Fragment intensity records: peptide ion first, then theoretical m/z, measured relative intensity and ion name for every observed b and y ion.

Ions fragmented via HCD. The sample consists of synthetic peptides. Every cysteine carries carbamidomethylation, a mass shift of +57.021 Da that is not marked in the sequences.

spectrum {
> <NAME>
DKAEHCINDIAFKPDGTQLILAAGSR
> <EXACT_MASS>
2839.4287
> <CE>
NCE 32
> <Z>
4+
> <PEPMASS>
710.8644
175.119;7 [y1] 244.129;2 [b2] 262.151;2 [y2] 287.669;3 [y6^2+] 315.166;3 [b3] 319.172;17 [y3]
344.211;1 [y7^2+] 371.153;4 [b6^2+] 390.210;36 [y4] 427.695;2 [b7^2+] 461.247;75 [y5] 484.716;5 [b8^2+]
542.230;23 [b9^2+] 547.268;1 [b14^3+] 574.331;100 [y6] 581.268;7 [b5] 598.772;12 [b10^2+] 634.290;8 [b11^2+]
638.300;4 [b17^3+] 649.857;2 [y13^2+] 680.986;7 [b18^3+] 687.415;34 [y7] 707.825;3 [b12^2+] 713.904;2 [y14^2+]
718.681;1 [b19^3+] 741.298;3 [b6] 756.376;2 [b20^3+] 771.872;1 [b13^2+] 800.499;11 [y8] 822.957;4 [y16^2+]
854.383;4 [b7] 866.443;1 [y24^3+] 877.912;3 [b15^2+] 889.446;1 [b25^3+] 906.423;1 [b16^2+] 928.557;1 [y9]
956.947;5 [b17^2+] 968.425;2 [b8] 994.034;1 [y19^2+] 1020.976;23 [b18^2+] 1077.518;15 [b19^2+] 1083.452;7 [b9]
1086.627;1 [y11] 1134.060;4 [b20^2+] 1196.536;6 [b10] 1267.574;5 [b11] 1298.706;6 [y13] 1414.642;8 [b12]
1542.737;3 [b13]
}

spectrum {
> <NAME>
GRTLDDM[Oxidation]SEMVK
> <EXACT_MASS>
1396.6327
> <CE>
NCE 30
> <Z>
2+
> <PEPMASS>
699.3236
147.113;100 [y1] 214.130;5 [b2] 246.181;66 [y2] 377.222;42 [y3] 403.179;7 [b7^2+] 428.262;5 [b4]
446.695;5 [b8^2+] 506.264;5 [y4] 511.216;30 [b9^2+] 543.289;52 [b5] 576.737;12 [b10^2+] 593.296;5 [y5]
626.271;6 [b11^2+] 658.315;86 [b6] 740.332;25 [y6] 805.351;20 [b7] 855.359;29 [y7] 892.383;11 [b8]
970.386;9 [y8] 1021.425;98 [b9] 1152.466;99 [b10] 1184.517;5 [y10] 1251.534;70 [b11]
}

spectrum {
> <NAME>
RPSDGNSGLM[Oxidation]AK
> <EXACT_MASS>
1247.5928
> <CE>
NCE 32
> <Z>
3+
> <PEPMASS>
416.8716
147.113;42 [y1] 218.150;34 [y2] 254.161;44 [b2] 341.193;14 [b3] 365.185;71 [y3] 456.220;100 [b4]
478.269;41 [y4] 513.242;95 [b5] 535.291;38 [y5] 627.284;67 [b6] 714.317;16 [b7]
}

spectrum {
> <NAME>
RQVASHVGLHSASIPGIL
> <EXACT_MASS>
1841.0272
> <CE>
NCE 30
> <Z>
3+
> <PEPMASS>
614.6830
132.102;21 [y1] 245.186;12 [y2] 302.207;2 [y3] 389.720;2 [b7^2+] 399.260;42 [y4] 474.772;2 [b9^2+]
542.305;2 [b5] 543.302;18 [b10^2+] 586.818;17 [b11^2+] 622.336;24 [b12^2+] 665.852;63 [b13^2+] 679.363;4 [b6]
722.394;51 [b14^2+] 770.921;2 [b15^2+] 778.432;7 [b7] 779.441;2 [y16^2+] 799.432;100 [b16^2+] 855.974;10 [b17^2+]
948.537;7 [b9]
}

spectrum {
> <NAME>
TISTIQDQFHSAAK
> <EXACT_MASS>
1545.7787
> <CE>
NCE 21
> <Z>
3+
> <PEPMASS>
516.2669
147.113;1 [y1] 215.139;16 [b2] 218.150;1 [y2] 302.171;2 [b3] 376.219;1 [y4] 403.219;1 [b4]
513.278;1 [y5] 572.791;4 [y10^2+] 623.315;5 [y11^2+] 660.346;1 [y6] 666.831;100 [y12^2+] 723.373;2 [y13^2+]
788.405;1 [y7] 903.432;1 [y8] 1031.490;1 [y9]
}

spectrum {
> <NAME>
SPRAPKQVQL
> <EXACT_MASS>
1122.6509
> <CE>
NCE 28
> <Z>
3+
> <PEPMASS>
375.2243
132.102;77 [y1] 171.100;3 [b3^2+] 185.092;22 [b2] 319.193;16 [b6^2+] 341.193;14 [b3] 383.222;94 [b7^2+]
412.230;28 [b4] 432.756;100 [b8^2+] 487.287;17 [y4] 496.785;23 [b9^2+] 509.283;7 [b5] 637.378;65 [b6]
765.437;15 [b7]
}

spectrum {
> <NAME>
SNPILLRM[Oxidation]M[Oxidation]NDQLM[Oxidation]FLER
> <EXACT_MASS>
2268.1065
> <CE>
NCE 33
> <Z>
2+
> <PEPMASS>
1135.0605
175.119;100 [y1] 202.082;26 [b2] 299.135;29 [b3] 304.162;10 [y2] 412.219;33 [b4] 417.246;11 [y3]
525.303;20 [b5] 564.314;17 [y4] 711.349;6 [y5] 794.488;17 [b7] 952.492;35 [y7] 1067.519;8 [y8]
1317.629;6 [b11]
}

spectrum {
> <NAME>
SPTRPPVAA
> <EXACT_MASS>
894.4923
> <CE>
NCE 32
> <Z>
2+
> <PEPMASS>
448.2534
161.092;79 [y2] 185.092;23 [b2] 221.624;5 [b4^2+] 260.160;1 [y3] 270.150;84 [b5^2+] 286.140;3 [b3]
318.677;46 [b6^2+] 356.211;1 [y7^2+] 357.213;5 [y4] 368.211;26 [b7^2+] 403.730;23 [b8^2+] 404.737;23 [y8^2+]
442.241;53 [b4] 454.266;36 [y5] 539.294;10 [b5] 610.367;15 [y6] 636.346;2 [b6] 711.415;78 [y7]
735.415;100 [b7] 806.452;25 [b8] 808.468;11 [y8]
}

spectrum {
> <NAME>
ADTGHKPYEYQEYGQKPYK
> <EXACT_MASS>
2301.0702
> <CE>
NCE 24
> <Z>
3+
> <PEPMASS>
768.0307
147.113;20 [y1] 187.071;14 [b2] 407.229;68 [y3] 442.237;16 [y7^2+] 482.199;24 [b5] 500.230;9 [b9^2+]
535.324;17 [y4] 570.788;21 [y9^2+] 581.762;38 [b10^2+] 610.294;100 [b6] 645.791;59 [b11^2+] 652.320;47 [y10^2+]
710.312;89 [b12^2+] 716.841;8 [y11^2+] 720.404;66 [y6] 791.844;35 [b13^2+] 820.355;20 [b14^2+] 846.899;50 [y13^2+]
883.467;81 [y7] 884.384;16 [b15^2+] 910.946;58 [y14^2+] 948.432;30 [b16^2+] 979.476;9 [y15^2+] 996.958;10 [b17^2+]
999.453;24 [b9] 1007.987;11 [y16^2+] 1012.510;72 [y8] 1078.490;18 [b18^2+] 1140.568;23 [y9] 1162.516;18 [b10]
1290.575;8 [b11] 1419.618;10 [b12]
}

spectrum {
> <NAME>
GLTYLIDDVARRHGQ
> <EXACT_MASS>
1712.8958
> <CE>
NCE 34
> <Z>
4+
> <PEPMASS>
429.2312
147.076;5 [y1] 171.113;18 [b2] 204.098;4 [y2] 272.160;13 [b3] 341.157;10 [y3] 362.702;8 [y6^2+]
412.236;59 [y7^2+] 435.224;4 [b4] 469.749;59 [y8^2+] 497.258;7 [y4] 504.276;1 [b13^3+] 527.263;100 [y9^2+]
548.308;1 [b5] 583.805;71 [y10^2+] 640.347;78 [y11^2+] 721.879;9 [y12^2+]
}

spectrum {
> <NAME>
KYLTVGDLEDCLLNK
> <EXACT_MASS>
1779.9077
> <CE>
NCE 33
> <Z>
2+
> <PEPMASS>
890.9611
147.113;34 [y1] 261.156;100 [y2] 292.166;30 [b2] 374.240;41 [y3] 405.250;46 [b3] 487.324;18 [y4]
506.297;26 [b4] 510.274;2 [b9^2+] 567.787;3 [b10^2+] 605.366;36 [b5] 647.354;50 [y5] 647.803;5 [b11^2+]
662.387;7 [b6] 762.381;26 [y6] 777.414;21 [b7] 1004.508;32 [y8] 1019.541;11 [b9] 1119.535;14 [y9]
1134.568;20 [b10] 1176.557;91 [y10] 1275.625;44 [y11] 1294.598;20 [b11] 1376.673;49 [y12] 1407.682;19 [b12]
1489.757;34 [y13] 1520.766;10 [b13] 1634.809;4 [b14] 1652.820;14 [y14]
}